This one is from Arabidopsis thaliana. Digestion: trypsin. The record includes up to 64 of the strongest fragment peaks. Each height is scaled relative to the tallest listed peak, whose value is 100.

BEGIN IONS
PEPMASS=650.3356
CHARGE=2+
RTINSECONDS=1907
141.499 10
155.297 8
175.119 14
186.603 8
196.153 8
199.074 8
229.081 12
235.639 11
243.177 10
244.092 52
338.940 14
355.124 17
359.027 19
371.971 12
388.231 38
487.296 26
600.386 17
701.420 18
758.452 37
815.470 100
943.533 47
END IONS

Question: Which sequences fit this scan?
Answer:
1. (ac)-ADQQGGTIVGGVR (confidence 99%)

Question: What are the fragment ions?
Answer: 175.119 = y1, 229.081 = b2, 244.092 = internal DQ, 388.231 = y4, 487.296 = y5, 600.386 = y6, 701.420 = y7, 758.452 = y8, 815.470 = y9, 943.533 = y10